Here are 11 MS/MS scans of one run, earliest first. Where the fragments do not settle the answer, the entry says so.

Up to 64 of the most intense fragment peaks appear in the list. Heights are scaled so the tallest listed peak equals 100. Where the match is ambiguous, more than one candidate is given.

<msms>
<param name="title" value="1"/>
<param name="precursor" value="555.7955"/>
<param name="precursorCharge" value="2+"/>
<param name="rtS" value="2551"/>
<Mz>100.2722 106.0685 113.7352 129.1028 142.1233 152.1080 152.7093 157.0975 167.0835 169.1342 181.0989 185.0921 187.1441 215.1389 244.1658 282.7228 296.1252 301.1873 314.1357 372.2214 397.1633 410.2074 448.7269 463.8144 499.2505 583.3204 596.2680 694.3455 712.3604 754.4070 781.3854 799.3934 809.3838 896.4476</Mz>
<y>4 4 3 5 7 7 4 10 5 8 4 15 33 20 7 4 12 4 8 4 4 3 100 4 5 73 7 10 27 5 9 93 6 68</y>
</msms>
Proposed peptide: LTPSEPNAGPK
Certainty: 0.99
Runners-up: none found
Molecular formula: C48H79N13O17
Protein: Succinate/fumarate mitochondrial transporter (SFC1, P33303)
Residues: 144-154
Peptide ends: one end was not made by the enzyme
Annotated peaks: y9^2 = 448.7269 | y8 = 799.3934 | y6 = 583.3204 | y9 = 896.4476 | a2 = 187.1441 | y7 = 712.3604 | b2 = 215.1389 | int. PS = 185.0921 | int. PSE-18 = 296.1252 | y7-18 = 694.3455 | int. PS-28 = 157.0975 | y8-18 = 781.3854 | int. PSE = 314.1357 | int. PSEPNA = 596.2680 | y2 = 244.1658 | y1-18 = 129.1028 | y10^2 = 499.2505 | y3 = 301.1873 | y4 = 372.2214

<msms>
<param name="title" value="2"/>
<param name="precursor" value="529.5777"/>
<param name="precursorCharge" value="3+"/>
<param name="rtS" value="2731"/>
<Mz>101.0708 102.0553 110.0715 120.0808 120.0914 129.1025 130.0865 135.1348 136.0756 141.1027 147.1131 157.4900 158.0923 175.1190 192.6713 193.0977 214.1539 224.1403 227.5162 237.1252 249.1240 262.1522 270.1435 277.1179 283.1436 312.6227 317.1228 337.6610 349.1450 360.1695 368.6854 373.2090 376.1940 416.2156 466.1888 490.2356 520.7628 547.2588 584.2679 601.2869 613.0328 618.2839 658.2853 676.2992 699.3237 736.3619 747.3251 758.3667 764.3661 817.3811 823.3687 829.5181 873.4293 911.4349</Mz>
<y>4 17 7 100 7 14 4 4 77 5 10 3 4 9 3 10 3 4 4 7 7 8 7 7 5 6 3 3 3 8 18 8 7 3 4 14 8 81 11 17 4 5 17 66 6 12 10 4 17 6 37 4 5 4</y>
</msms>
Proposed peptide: TK(cam)EQGYFEGNNSR
Certainty: 0.60
Runners-up: (cam)-TKEQGYFEGNNSR (prob. 0.10); none of these (prob. 0.30)
The peaks do not settle the modification site.
Annotated peaks under the best match: imm(F) = 120.0808 | y5 = 547.2588 | imm(Y) = 136.0756 | y6 = 676.2992 | y7 = 823.3687 | y6-18 = 658.2853 | imm(E) = 102.0553 | b5 = 601.2869 | b6 = 764.3661 | y4 = 490.2356 | a6 = 736.3619 | b5-17 = 584.2679 | b6-17 = 747.3251 | y1 = 175.1190 | y2 = 262.1522 | y3 = 376.1940 | b2-17 = 270.1435 | int. FE-28 = 249.1240 | int. FE = 277.1179 | imm(Q) = 101.0708 | y1-17 = 158.0923 | b7 = 911.4349 | b3 = 416.2156

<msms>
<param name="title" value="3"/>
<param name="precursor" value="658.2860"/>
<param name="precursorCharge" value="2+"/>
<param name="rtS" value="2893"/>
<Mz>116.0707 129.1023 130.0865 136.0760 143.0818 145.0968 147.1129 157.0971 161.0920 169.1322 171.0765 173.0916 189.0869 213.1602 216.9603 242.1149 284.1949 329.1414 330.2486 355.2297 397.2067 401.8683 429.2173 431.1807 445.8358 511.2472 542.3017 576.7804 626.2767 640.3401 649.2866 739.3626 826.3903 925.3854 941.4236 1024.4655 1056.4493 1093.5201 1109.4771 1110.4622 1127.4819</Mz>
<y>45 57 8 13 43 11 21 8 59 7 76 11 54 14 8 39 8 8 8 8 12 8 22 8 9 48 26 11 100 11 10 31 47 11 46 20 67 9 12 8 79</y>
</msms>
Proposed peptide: STADDSLN(deam)NSYK
Certainty: 0.90
Runners-up: STADDSLNN(deam)SYK (prob. 0.10)
The peaks do not settle the modification site.
Molecular formula: C53H82N14O25
Protein: Mitochondrial genome maintenance protein MGM101 (MGM101, P32787)
Residues: 82-93
Annotated peaks under the best match: y5 = 626.2767 | y10 = 1127.4819 | b2-18 = 171.0765 | y9 = 1056.4493 | a2 = 161.0920 | y1-18 = 129.1023 | b2 = 189.0869 | y4 = 511.2472 | y7 = 826.3903 | y8 = 941.4236 | b3-18 = 242.1149 | y6 = 739.3626 | y1 = 147.1129 | imm(Y) = 136.0760 | y10-18 = 1109.4771 | y3 = 397.2067 | int. TA = 173.0916 | int. TA-28 = 145.0968 | p-18^2 = 649.2866 | y10-17 = 1110.4622 | y1-17 = 130.0865

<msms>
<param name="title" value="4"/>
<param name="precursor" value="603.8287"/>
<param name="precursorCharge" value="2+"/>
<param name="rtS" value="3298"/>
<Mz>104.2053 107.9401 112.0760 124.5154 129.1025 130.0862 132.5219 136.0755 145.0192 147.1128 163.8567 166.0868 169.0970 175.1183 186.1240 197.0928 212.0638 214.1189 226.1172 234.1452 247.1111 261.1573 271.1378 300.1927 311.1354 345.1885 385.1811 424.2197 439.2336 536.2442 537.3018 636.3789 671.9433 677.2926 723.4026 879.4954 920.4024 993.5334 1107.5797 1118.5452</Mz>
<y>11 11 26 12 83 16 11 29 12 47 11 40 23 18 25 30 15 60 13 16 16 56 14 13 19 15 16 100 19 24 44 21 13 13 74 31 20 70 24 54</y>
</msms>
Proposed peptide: VNNK(fo)SVIYNK
Certainty: 0.90
Runners-up: none found
Molecular formula: C53H87N15O17
Protein: Cytochrome c oxidase subunit 1 (COX1, P00401)
Residues: 484-493
Annotated peaks: y3 = 424.2197 | y1-18 = 129.1025 | y6 = 723.4026 | y8 = 993.5334 | b2 = 214.1189 | y2 = 261.1573 | y1 = 147.1128 | y4 = 537.3018 | y7 = 879.4954 | b2-17 = 197.0928 | imm(Y) = 136.0755 | a2 = 186.1240 | y9 = 1107.5797 | y5 = 636.3789 | b3-17 = 311.1354 | int. NNK(fo) = 385.1811 | y1-17 = 130.0862 | int. NK(fo) = 271.1378 | int. SVI = 300.1927

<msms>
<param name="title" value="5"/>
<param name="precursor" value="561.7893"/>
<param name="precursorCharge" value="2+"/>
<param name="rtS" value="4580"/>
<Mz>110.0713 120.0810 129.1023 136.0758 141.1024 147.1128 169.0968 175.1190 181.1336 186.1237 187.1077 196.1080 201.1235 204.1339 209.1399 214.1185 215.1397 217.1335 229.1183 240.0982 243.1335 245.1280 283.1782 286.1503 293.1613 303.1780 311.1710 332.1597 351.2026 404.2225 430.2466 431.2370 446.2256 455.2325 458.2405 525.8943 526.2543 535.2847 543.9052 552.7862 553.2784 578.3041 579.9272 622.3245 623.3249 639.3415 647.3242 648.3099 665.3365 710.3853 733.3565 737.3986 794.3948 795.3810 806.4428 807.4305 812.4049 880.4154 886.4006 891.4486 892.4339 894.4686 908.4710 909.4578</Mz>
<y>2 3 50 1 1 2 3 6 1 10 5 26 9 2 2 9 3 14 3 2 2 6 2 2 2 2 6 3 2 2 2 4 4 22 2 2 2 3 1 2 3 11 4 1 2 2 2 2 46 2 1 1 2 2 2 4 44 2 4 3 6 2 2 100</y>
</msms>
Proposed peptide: (fo)-GKPFSFQQR
Certainty: 0.80
Runners-up: GK(fo)PFSFQQR (prob. 0.10)
The peaks do not settle the modification site.
Protein: Probable 2-methylcitrate dehydratase (PDH1, Q12428)
Residues: 293-301
Annotated peaks under the best match: y7 = 909.4578 | y5 = 665.3365 | y6 = 812.4049 | b2-18 = 196.1080 | y7^2 = 455.2325 | int. PF-28 = 217.1335 | y4 = 578.3041 | a2 = 186.1237 | b2 = 214.1185 | y1 = 175.1190 | int. PF = 245.1280 | b3 = 311.1710 | y7-17 = 892.4339 | y3 = 431.2370 | y7-18^2 = 446.2256 | int. PFS = 332.1597 | imm(F) = 120.0810 | p-17^2 = 553.2784 | y7-18 = 891.4486 | p-18^2 = 552.7862 | b4 = 458.2405 | y2 = 303.1780 | y6-17 = 795.3810 | b3-18 = 293.1613 | y5-18 = 647.3242 | a3 = 283.1782 | y6-18 = 794.3948 | y5-17 = 648.3099 | y2-17 = 286.1503 | a4 = 430.2466

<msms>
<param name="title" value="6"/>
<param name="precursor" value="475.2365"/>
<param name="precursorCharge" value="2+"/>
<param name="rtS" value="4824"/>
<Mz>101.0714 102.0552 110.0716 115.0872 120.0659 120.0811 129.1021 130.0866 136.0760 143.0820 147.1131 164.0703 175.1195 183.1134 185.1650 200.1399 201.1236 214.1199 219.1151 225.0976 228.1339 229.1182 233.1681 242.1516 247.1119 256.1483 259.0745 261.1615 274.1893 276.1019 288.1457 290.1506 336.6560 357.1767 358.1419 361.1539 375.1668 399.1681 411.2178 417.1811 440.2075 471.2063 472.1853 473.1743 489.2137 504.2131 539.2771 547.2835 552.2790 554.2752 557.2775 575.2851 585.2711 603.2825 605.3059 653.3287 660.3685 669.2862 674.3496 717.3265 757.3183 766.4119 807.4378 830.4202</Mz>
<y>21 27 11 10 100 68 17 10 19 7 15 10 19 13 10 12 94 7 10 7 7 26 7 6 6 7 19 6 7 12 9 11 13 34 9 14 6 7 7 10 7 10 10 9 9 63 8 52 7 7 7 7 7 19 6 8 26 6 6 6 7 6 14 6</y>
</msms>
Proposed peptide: DLQM(ox)VNIT
Certainty: 0.99
Runners-up: none found
Molecular formula: C39H68N10O15S
Protein: Prohibitin-2 (PHB2, P50085)
Residues: 115-122
Peptide ends: one end was not made by the enzyme
Annotated peaks: y1 = 120.0659 | a2 = 201.1236 | b4 = 504.2131 | b3 = 357.1767 | y1-18 = 102.0552 | b2 = 229.1182 | imm(Q) = 101.0714 | b5 = 603.2825 | int. M(ox)VN = 361.1539 | int. QM(ox)VN = 489.2137 | b6-64 = 653.3287 | b5-18 = 585.2711 | y5-18 = 575.2851 | b7-64 = 766.4119 | b6 = 717.3265

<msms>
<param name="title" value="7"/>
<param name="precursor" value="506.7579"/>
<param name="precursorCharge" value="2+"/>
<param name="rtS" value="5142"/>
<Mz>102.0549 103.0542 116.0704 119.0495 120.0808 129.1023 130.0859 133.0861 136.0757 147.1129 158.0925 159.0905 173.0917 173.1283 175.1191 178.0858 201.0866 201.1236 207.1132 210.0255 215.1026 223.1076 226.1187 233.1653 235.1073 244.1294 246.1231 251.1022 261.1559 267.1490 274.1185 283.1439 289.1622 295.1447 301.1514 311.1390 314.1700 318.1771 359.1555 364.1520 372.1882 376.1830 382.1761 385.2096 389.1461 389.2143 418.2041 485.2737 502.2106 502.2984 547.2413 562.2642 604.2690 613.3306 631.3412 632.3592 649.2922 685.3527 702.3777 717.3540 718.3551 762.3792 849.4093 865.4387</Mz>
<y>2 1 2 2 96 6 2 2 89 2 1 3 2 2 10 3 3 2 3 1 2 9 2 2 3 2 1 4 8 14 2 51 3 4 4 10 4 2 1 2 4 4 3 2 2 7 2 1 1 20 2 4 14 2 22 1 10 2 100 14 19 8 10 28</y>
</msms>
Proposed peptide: FYAELAE(me)R
Certainty: 0.90
Runners-up: none found
Molecular formula: C47H69N11O14
Protein: Cytochrome c oxidase subunit 9, mitochondrial (COX9, P07255)
Residues: 47-54
Annotated peaks: y6 = 702.3777 | imm(F) = 120.0808 | imm(Y) = 136.0757 | a2 = 283.1439 | y7 = 865.4387 | y5 = 631.3412 | y4 = 502.2984 | y1 = 175.1191 | b2 = 311.1390 | y3 = 389.2143 | y2-17 = 301.1514 | int. AEL = 314.1700 | y3-17 = 372.1882 | int. AE = 201.0866 | b3 = 382.1761 | int. YA-28 = 207.1132 | int. YA = 235.1073 | y2 = 318.1771 | y6-17 = 685.3527 | y5-18 = 613.3306 | imm(E) = 102.0549 | int. YAE = 364.1520 | int. AE(me) = 215.1026 | int. AE-28 = 173.0917 | int. AELA = 385.2096 | y1-17 = 158.0925 | y4-17 = 485.2737

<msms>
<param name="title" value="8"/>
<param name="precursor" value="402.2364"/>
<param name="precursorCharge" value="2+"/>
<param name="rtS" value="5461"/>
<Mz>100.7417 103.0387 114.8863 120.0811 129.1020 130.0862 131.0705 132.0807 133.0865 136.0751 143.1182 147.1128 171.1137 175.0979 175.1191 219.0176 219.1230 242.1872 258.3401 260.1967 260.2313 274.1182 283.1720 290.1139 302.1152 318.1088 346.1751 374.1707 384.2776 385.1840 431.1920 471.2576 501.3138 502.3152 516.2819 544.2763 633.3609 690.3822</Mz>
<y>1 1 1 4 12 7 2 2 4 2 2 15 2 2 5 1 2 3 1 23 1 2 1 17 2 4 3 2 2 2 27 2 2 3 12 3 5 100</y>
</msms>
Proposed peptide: IGD(-h2o)YILK
Certainty: 0.85
Runners-up: none of these (prob. 0.15)
Molecular formula: C39H62N8O10
Protein: Cytochrome b-c1 complex subunit 7, mitochondrial (QCR7, P00128)
Residues: 11-17
Annotated peaks: y6 = 690.3822 | b4 = 431.1920 | y2 = 260.1967 | y1 = 147.1128 | a5 = 516.2819 | y1-18 = 129.1020 | y1-17 = 130.0862 | y5 = 633.3609 | int. GD(-h2o)Y = 318.1088 | y2-18 = 242.1872 | b5 = 544.2763 | int. D(-h2o)YI = 374.1707 | a2 = 143.1182 | imm(Y) = 136.0751 | b2 = 171.1137

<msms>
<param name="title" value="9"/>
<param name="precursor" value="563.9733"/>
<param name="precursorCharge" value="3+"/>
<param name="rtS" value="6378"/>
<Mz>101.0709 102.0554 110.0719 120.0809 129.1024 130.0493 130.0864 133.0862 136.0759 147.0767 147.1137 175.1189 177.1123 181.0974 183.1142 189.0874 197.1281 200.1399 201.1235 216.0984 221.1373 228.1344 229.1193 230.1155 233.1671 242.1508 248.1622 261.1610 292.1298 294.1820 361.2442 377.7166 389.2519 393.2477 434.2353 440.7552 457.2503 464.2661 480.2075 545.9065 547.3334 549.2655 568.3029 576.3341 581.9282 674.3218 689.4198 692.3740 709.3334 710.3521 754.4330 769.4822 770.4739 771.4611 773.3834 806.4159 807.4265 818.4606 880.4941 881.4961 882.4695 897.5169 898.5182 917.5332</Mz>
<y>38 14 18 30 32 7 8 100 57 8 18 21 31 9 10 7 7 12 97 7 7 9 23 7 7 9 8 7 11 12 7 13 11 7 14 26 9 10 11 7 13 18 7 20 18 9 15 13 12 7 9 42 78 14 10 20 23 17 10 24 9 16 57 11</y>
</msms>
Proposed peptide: STYQPPVVEITNITK
Certainty: 0.99
Runners-up: none found
Molecular formula: C76H124N18O25
Protein: Maintenance of telomere capping protein 3, mitochondrial (MTC3, P53077)
Residues: 16-30
Peptide ends: one end was not made by the enzyme
Annotated peaks: imm(Y) = 136.0759 | imm(Q) = 101.0709 | y1-18 = 129.1024 | y5 = 576.3341 | y1 = 147.1137 | y7 = 818.4606 | y6 = 689.4198 | imm(E) = 102.0554 | y8 = 917.5332 | b4 = 480.2075 | b7 = 773.3834 | b6 = 674.3218 | y1-17 = 130.0864 | y2 = 248.1622 | y3 = 361.2442 | b2 = 189.0874

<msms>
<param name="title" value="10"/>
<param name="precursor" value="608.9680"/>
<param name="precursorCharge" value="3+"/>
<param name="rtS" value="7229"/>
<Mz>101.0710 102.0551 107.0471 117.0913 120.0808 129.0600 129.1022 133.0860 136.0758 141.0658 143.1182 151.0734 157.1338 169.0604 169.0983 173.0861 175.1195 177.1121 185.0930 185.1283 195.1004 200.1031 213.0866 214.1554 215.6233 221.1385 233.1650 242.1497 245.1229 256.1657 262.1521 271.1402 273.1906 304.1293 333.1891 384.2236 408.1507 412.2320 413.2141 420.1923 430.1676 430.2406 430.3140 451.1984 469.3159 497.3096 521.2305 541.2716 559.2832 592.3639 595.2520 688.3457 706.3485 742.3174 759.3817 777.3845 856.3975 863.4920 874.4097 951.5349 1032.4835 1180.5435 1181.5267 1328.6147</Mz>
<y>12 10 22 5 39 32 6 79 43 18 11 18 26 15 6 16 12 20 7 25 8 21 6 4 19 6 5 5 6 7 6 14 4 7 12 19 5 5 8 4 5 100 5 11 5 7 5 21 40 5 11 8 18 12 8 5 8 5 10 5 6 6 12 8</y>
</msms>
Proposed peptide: LAAQIFGSYN(-nh3)AFEPASR
Certainty: 0.70
Runners-up: none of these (prob. 0.30)
Annotated peaks: y4 = 430.2406 | imm(Y) = 136.0758 | y5 = 559.2832 | imm(F) = 120.0808 | a2 = 157.1338 | b2 = 185.1283 | int. AQ = 200.1031 | y5-18 = 541.2716 | b4 = 384.2236 | y4^2 = 215.6233 | y6 = 706.3485 | int. N(-nh3)A-28 = 141.0658 | int. N(-nh3)A = 169.0604 | y5-18^2 = 271.1402 | y11 = 1181.5267 | y3 = 333.1891 | y1 = 175.1195 | imm(Q) = 101.0710 | y8 = 874.4097 | imm(E) = 102.0551 | y12 = 1328.6147 | y4-17 = 413.2141 | y16^2 = 856.3975 | y7-18 = 759.3817 | y6-18 = 688.3457 | b5 = 497.3096 | b3 = 256.1657 | int. PA = 169.0983 | y2-17 = 245.1229 | y2 = 262.1521 | a5 = 469.3159 | int. QI = 242.1497 | y7 = 777.3845 | y4-18 = 412.2320 | int. QI-28 = 214.1554

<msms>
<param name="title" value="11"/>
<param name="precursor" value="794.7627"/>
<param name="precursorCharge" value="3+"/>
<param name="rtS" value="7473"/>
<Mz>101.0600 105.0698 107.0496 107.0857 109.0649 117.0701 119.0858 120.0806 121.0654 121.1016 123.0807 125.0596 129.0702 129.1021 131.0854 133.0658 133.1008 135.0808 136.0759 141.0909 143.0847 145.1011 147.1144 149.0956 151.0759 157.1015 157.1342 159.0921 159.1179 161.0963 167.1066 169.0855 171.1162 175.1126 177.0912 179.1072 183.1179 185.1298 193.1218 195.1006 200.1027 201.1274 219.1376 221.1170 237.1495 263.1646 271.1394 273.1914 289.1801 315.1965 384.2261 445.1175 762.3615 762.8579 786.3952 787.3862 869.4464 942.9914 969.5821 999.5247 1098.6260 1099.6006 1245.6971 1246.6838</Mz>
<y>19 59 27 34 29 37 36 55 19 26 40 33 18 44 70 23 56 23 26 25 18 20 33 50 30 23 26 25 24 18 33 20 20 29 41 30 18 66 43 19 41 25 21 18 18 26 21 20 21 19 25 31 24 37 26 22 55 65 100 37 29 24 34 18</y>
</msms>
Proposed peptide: LAAQIFGSYNAFEPASRLQGIK isolated at M+1
Certainty: 0.90
Runners-up: none found
Molecular formula: C109H169N29O31
Protein: Cytochrome b-c1 complex subunit 1, mitochondrial (COR1, P07256)
Residues: 280-301
Annotated peaks: y9 = 969.5821 | b2 = 185.1298 | y17^2 = 942.9914 | imm(F) = 120.0806 | y16^2 = 869.4464 | y1-18 = 129.1021 | y18^2 = 999.5247 | y11 = 1245.6971 | y1 = 147.1144 | y10 = 1098.6260 | imm(Y) = 136.0759 | a2 = 157.1342 | b4 = 384.2261 | int. AAQ = 271.1394

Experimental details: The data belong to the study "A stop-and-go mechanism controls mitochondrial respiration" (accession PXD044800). Taxonomy: Saccharomyces cerevisiae. Recorded for this sample: material: mitochondria. Proteins were subjected to digestion with trypsin. Acquired on Orbitrap Exploris 480.